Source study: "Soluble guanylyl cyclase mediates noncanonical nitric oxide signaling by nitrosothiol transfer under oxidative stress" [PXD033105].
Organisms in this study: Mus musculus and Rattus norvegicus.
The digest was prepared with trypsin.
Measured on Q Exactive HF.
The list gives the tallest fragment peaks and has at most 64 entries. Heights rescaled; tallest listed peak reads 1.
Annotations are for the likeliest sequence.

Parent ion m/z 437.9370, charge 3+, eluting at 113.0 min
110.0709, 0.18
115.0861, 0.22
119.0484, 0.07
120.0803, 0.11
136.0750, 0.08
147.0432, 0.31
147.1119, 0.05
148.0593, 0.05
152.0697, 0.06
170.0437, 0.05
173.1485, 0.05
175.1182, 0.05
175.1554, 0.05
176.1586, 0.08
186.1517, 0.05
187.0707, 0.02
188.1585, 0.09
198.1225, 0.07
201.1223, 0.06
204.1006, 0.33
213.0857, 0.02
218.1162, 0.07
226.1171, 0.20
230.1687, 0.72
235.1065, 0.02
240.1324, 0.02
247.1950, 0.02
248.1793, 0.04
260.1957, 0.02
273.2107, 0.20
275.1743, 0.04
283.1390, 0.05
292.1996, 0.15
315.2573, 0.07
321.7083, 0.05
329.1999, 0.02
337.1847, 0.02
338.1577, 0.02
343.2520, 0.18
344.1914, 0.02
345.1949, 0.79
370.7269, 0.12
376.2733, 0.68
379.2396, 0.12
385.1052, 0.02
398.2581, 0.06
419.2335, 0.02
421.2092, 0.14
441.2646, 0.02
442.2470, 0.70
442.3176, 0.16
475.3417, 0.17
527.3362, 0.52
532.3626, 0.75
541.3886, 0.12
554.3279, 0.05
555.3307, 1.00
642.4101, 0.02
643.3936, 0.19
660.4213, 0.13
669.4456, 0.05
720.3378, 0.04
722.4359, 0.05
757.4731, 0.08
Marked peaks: y1 +K(tmt) at 376.2733, y2 +V at 475.3417, y3 +G at 532.3626, y4 +Q at 660.4213, y5 +P at 757.4731, y5²⁺ at 379.2396, b1 +(tmt)-D at 345.1949, b2 +P at 442.2470, b3 +L at 555.3307, y4-H2O at 642.4101, y4-NH3 at 643.3936, y5-NH3²⁺ at 370.7269, a3 at 527.3362, internal PQ-CO at 198.1225, internal PQ at 226.1171, internal PQG at 283.1390, intact tag at 230.1687
Possible identities:
1. (tmt)-DPLPQGVK(tmt) [firm, 99%]
Elemental formula: C54[13C]8H104N12[15N]2O16 | Error: -5.5 ppm | Explained intensity: 63% | Backbone bonds with an ion: 7 of 7 | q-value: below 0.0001 | Precursor neutral mass: 1310.789 Da | Residues the ladder does not order: none